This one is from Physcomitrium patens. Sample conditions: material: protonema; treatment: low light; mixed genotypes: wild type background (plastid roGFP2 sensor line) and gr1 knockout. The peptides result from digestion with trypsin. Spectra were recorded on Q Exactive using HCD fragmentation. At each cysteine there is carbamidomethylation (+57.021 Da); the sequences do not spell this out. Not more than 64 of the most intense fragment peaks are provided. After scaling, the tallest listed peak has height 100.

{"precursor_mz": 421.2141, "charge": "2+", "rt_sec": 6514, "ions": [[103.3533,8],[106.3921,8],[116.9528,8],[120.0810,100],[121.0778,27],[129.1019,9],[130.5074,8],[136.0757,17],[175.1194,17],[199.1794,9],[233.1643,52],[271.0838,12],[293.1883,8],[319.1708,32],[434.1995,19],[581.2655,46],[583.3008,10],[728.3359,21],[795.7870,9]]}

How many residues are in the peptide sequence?
7 residues long.

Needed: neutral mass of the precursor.
First m/z − 1.00728, then × 2: 840.414 Da.

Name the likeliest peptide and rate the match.
LFFDGSR
ID confidence: secure, 99%

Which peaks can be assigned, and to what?
175.1194: y1
319.1708: y3
434.1995: y4
581.2655: y5
728.3359: y6
233.1643: a2
120.0810: immonium F

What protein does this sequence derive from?
GDSL esterase/lipase (LOC112277241, A0A2K1LB05), residues 359 to 365.

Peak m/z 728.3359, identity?
What appears at m/z 728.3359 is y6, namely the last 6 residues (FFDGSR), charge 1+.

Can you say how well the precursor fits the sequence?
With a calculated m/z of 421.2138, the error comes to +0.8 ppm.